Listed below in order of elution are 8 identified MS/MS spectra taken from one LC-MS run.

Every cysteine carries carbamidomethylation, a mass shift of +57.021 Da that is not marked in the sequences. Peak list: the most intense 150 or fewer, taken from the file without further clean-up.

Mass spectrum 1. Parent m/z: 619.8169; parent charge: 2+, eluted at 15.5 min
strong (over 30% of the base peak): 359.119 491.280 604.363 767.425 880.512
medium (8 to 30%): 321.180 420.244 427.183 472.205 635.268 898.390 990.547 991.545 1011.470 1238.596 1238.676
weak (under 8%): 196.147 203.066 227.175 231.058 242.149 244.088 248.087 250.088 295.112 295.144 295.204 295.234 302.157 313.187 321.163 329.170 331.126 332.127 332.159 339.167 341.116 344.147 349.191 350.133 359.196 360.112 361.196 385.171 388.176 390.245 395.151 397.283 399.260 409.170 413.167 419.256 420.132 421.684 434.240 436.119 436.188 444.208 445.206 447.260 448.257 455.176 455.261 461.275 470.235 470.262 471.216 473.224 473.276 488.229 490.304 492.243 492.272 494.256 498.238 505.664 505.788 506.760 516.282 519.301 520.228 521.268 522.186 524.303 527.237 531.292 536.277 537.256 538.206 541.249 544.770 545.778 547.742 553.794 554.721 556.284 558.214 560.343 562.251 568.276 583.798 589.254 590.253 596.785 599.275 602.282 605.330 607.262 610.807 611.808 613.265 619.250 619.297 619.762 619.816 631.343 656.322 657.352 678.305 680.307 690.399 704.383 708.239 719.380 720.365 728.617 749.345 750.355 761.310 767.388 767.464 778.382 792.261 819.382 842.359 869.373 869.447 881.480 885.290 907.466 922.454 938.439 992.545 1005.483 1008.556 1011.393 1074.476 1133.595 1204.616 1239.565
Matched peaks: a2 at 203.066 | b2 at 231.058 | internal QL at 242.149 | y3 at 321.180 | a3 at 331.126 | b3 at 359.119 | y4 at 420.244 | a4 at 444.208 | internal YIAV at 447.260 | b4-NH3 at 455.176 | internal LYIA at 461.275 | b4 at 472.205 | y5-H2O at 473.276 | y5 at 491.280 | y10-NH3^2 at 553.794 | y6 at 604.363 | precursor-H2O^2 at 610.807 | precursor^2 at 619.816 | b5 at 635.268 | y7 at 767.425 | b7 at 819.382 | y8 at 880.512 | y9-H2O at 990.547 | y9-H2O M+1 at 991.545 | y9-H2O M+2 at 992.545 | b9 at 1005.483 | y9 at 1008.556
Best match: DDQLYIAVSSK
Certainty: firm

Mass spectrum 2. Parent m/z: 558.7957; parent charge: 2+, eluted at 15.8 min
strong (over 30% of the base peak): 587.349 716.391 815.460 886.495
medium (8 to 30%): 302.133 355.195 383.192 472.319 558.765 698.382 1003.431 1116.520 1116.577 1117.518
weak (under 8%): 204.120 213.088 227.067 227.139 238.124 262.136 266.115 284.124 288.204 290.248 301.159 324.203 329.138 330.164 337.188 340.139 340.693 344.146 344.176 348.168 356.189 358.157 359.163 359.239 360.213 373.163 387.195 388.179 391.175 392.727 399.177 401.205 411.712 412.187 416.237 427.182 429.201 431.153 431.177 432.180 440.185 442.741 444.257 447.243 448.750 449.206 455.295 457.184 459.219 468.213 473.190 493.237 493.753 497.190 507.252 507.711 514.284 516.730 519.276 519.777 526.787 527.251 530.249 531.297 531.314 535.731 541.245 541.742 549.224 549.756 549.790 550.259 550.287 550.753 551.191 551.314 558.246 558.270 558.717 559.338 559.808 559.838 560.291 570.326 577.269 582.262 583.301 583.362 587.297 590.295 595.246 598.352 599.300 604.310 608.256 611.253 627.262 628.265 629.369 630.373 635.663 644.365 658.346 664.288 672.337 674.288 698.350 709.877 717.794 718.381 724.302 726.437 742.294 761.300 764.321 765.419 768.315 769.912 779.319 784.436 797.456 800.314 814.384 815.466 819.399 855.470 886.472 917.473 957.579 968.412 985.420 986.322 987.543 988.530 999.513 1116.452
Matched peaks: b2-H2O at 213.088 | b3-H2O at 284.124 | y2 at 288.204 | b3 at 302.133 | internal VED at 344.146 | internal EDL at 358.157 | internal EDL M+1 at 359.163 | y3 at 359.239 | b4-H2O at 383.192 | b4 at 401.205 | y4-NH3 at 455.295 | y4 at 472.319 | b5 at 530.249 | precursor-H2O^2 at 549.790 | precursor-NH3^2 at 550.287 | y5-NH3 at 570.326 | y5 at 587.349 | b6-H2O at 627.262 | b6-H2O M+1 at 628.265 | y6-H2O at 698.382 | y6 at 716.391 | y7-H2O at 797.456 | y7 at 815.460 | y8 at 886.495 | y9 at 987.543 | precursor at 1116.577
Best match: ETAVEDLALR
Certainty: firm

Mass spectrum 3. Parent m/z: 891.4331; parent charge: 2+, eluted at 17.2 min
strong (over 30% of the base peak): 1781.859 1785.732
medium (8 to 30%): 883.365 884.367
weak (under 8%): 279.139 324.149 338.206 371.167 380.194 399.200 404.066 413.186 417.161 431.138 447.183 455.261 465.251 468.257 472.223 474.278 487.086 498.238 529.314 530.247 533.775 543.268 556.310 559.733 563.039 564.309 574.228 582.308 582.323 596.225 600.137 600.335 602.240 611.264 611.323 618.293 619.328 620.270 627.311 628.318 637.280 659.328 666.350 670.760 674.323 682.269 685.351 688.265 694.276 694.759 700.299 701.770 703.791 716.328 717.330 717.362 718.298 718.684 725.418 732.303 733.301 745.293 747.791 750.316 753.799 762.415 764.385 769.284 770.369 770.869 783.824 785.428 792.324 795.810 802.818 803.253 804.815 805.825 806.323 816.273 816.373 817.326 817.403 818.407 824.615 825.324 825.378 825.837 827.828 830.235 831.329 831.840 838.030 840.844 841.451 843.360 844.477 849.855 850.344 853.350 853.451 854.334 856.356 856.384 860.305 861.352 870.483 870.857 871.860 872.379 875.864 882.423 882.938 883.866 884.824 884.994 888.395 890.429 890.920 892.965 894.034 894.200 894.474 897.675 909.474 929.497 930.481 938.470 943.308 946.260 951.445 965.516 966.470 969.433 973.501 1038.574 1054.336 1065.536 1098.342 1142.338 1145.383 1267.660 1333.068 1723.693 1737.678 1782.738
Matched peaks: y8^2 at 465.251 | b5 at 530.247 | y9^2 at 533.775 | y10-NH3^2 at 618.293 | y5 at 620.270 | y6-NH3 at 700.299 | b6 at 716.328 | y6 at 717.330 | y13^2 at 770.369 | y13^2 M+1 at 770.869 | y14-NH3^2 at 818.407 | precursor-H2O^2 at 882.423 | y8 at 929.497 | a8 at 938.470 | b8 at 966.470 | b9 at 1065.536 | precursor at 1781.859
Best match: EITGEWHLVPCTSPR
Certainty: good

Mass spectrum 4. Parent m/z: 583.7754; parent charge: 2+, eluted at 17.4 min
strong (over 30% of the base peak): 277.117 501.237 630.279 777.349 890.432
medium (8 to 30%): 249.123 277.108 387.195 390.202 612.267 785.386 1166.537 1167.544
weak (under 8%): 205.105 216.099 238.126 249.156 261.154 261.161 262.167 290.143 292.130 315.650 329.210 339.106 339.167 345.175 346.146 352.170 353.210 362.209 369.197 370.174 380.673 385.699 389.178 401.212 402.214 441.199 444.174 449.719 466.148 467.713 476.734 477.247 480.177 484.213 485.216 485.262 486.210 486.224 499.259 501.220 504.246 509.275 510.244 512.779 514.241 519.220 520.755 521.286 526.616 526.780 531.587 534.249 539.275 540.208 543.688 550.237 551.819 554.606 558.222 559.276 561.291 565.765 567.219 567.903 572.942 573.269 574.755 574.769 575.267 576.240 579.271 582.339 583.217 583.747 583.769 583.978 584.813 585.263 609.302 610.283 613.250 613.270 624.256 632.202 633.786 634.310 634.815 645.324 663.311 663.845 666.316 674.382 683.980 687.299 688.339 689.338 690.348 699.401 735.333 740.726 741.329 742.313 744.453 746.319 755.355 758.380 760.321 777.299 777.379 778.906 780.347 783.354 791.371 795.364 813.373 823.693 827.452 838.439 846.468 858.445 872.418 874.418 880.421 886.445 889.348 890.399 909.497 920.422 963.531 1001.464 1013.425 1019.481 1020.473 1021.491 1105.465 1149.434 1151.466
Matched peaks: a2 at 249.123 | internal IF at 261.161 | b2 at 277.117 | y2 at 290.143 | y5^2 at 315.650 | a3 at 362.209 | y3-NH3 at 370.174 | y3 at 387.195 | y6^2 at 389.178 | b3 at 390.202 | y4-NH3 at 484.213 | y4-NH3 M+1 at 485.216 | y4 at 501.237 | internal IFEN at 504.246 | y8^2 at 510.244 | precursor-H2O^2 at 574.769 | precursor-H2O^2 M+1 at 575.267 | y5-H2O at 612.267 | y5-NH3 at 613.250 | y5-H2O M+1 at 613.270 | y5 at 630.279 | b5 at 666.316 | y6-NH3 at 760.321 | y6 at 777.349 | b6 at 780.347 | y7-H2O at 872.418 | y7 at 890.432 | y8-H2O at 1001.464 | y8 at 1019.481 | precursor at 1166.537 | precursor M+1 at 1167.544
Best match: FEIFENPDR
Certainty: firm

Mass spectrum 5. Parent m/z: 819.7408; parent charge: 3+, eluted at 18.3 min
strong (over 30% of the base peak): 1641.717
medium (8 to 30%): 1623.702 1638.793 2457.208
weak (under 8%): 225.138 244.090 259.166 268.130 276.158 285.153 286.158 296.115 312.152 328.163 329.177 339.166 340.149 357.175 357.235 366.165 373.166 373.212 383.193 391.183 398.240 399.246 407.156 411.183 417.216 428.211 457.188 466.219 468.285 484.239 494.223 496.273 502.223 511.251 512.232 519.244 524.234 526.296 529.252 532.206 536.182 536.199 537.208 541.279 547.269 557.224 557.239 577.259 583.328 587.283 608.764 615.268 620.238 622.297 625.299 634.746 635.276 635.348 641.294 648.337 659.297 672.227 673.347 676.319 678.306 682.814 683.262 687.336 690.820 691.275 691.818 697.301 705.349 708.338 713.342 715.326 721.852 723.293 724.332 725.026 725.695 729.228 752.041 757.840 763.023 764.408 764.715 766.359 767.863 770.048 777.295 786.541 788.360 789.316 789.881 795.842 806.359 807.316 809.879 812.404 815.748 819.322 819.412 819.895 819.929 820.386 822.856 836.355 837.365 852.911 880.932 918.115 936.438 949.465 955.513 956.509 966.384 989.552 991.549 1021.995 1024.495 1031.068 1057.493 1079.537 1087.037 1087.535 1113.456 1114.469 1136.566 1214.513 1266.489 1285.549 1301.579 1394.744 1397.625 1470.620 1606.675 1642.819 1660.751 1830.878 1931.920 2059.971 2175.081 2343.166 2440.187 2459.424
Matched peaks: b3-NH3 at 268.130 | b3 at 285.153 | b4 at 398.240 | b5 at 526.296 | y5 at 625.299 | y11^2 at 687.336 | b14^2 at 705.349 | y12-H2O^2 at 721.852 | y19^3 at 725.026 | y13-NH3^2 at 757.840 | y13^2 at 766.359 | y6 at 788.360 | y18-NH3^2 at 1021.995 | y19^2 at 1087.037 | y19^2 M+1 at 1087.535 | y20^2 at 1136.566 | y14 at 1660.751 | y16 at 1830.878 | y17 at 1931.920 | y18 at 2059.971 | y21 at 2343.166 | precursor at 2457.208
Best match: NAVLQTAVEASHTSIFYESPHR
Certainty: good

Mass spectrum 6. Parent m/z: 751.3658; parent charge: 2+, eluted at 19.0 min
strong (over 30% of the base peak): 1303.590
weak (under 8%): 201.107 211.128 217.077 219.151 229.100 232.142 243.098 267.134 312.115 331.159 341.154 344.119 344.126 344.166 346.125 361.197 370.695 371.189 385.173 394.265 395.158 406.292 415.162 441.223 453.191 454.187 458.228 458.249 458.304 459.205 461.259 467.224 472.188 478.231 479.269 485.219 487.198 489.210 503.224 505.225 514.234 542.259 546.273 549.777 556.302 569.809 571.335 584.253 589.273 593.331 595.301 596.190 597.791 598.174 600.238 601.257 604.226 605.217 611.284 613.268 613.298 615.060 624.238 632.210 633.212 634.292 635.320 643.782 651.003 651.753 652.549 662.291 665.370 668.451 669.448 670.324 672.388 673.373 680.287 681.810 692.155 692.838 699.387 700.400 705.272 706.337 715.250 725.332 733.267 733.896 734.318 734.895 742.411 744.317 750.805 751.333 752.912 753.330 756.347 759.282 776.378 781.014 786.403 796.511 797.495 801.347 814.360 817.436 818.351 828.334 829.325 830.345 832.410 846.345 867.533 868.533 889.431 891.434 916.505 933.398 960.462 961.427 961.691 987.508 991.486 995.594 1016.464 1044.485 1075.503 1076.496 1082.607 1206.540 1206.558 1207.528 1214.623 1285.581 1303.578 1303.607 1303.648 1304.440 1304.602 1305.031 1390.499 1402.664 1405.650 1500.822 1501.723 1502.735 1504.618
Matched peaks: internal PM at 229.100 | internal PMD at 344.126 | y2-NH3 at 344.166 | y2 at 361.197 | internal PMDA at 415.162 | y3-NH3 at 441.223 | y3 at 458.249 | internal PMDAG at 472.188 | b5 at 542.259 | y4 at 571.335 | b6-H2O at 595.301 | b6 at 613.298 | internal PMDAGC at 632.210 | y11-NH3^2 at 643.782 | b7 at 670.324 | y5 at 672.388 | y12-H2O^2 at 692.838 | b8 at 830.345 | y6 at 832.410 | y7 at 889.431 | y8 at 960.462 | b10 at 1044.485 | y9 at 1075.503 | y10 at 1206.540 | y11-H2O at 1285.581 | y11 at 1303.590 | y12 at 1402.664 | precursor at 1501.723 | precursor M+1 at 1502.735
Best match: VVPMDAGCTIPWR
Certainty: firm
Likely co-fragmented peptide: FVEEQAGAPILLGR, charge 2, m/z 750.41; its peaks: y2 at 232.142 | y4 at 458.304 | b4 at 505.225 | y9 at 867.533 | y10 at 995.594

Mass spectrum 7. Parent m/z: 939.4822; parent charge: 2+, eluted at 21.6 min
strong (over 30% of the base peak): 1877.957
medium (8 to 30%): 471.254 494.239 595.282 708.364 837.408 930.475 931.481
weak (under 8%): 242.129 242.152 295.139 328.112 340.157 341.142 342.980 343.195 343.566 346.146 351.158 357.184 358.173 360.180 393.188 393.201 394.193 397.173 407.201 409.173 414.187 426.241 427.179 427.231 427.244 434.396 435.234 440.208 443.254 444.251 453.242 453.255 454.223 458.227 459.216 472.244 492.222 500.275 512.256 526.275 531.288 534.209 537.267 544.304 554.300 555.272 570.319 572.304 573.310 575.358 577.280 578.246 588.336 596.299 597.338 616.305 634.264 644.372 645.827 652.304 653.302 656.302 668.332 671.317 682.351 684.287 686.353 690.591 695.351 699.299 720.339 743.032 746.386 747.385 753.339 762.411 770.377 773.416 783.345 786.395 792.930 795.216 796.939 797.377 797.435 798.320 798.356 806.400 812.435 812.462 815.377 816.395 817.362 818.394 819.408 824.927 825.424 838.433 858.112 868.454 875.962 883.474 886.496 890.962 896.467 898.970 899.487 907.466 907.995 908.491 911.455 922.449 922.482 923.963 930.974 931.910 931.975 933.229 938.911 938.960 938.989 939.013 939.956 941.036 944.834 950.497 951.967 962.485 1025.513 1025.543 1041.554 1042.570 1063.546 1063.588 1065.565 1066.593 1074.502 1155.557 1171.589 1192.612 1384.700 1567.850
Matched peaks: internal QI at 242.152 | b3-H2O at 340.157 | b3-NH3 at 341.142 | internal TQI at 343.195 | b3 at 358.173 | y3 at 393.188 | b4-H2O at 453.242 | b4-NH3 at 454.223 | internal ITNE at 458.227 | b4 at 471.254 | y4 at 494.239 | y5-CH4SO at 531.288 | a5 at 544.304 | b5-H2O at 554.300 | b5-NH3 at 555.272 | b5 at 572.304 | y5-H2O at 577.280 | y5 at 595.282 | y6-CH4SO at 644.372 | b6-H2O at 668.332 | b6 at 686.353 | y12-H2O^2 at 695.351 | y6 at 708.364 | y7-CH4SO at 773.416 | y14-CH4SO^2 at 792.930 | b7-H2O at 797.377 | b7-NH3 at 798.356 | b7 at 815.377 | y7-H2O at 819.408 | y14^2 at 824.927 | y14^2 M+1 at 825.424 | y7 at 837.408 | y8-CH4SO at 886.496 | b8-NH3 at 911.455 | precursor-H2O^2 at 930.475 | precursor-H2O^2 M+1 at 930.974 | y8 at 950.497 | b9 at 1041.554 | y9 at 1063.588 | y10 at 1192.612 | precursor at 1877.957
Best match: QTQITNELLEITTAM(+15.99)R
Certainty: firm

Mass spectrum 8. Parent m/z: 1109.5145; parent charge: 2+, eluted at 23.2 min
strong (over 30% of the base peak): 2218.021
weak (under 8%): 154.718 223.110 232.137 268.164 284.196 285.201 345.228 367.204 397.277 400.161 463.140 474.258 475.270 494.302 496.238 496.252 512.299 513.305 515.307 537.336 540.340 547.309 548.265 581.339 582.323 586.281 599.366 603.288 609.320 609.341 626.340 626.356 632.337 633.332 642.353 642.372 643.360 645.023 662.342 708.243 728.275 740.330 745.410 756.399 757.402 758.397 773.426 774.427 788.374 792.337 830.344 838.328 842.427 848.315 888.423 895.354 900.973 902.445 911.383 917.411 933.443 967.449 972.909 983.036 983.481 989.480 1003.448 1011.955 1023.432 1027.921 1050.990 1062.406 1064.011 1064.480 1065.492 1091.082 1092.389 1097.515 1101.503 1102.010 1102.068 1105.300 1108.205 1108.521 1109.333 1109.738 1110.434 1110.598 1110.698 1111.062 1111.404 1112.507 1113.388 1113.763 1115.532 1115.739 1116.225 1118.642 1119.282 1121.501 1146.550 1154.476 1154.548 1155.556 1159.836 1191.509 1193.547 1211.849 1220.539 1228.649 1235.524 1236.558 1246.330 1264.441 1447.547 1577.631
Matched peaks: y2 at 232.137 | b3 at 284.196 | y3 at 345.228 | b4 at 397.277 | y4 at 474.258 | b5-H2O at 494.302 | b5 at 512.299 | b6-NH3 at 609.320 | b6 at 626.356 | y6 at 642.353 | b7-NH3 at 756.399 | b7 at 773.426 | y16^2 at 911.383 | b8 at 933.443 | y9 at 983.481 | b9 at 1064.480 | b9 M+1 at 1065.492 | y10 at 1097.515 | b10 at 1121.501 | y11 at 1154.548 | y11 M+1 at 1155.556 | precursor at 2218.021
Best match: IGLLDNFCMGNPEDPAELGR
Certainty: good

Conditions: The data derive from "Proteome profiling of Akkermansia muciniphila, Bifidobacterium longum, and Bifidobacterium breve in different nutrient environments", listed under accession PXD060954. The sample is from Akkermansia muciniphila ATCC BAA-835. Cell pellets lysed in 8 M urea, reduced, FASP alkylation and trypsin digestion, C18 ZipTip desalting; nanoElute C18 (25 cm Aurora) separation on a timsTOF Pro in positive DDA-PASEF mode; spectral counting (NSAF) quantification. Sample details: strain: ATCC BAA-835; treatment: monoculture; medium: BHI base medium; material: cell pellet; time: 24 h. Protease used: trypsin. Measurements were performed with timsTOF Pro as the instrument.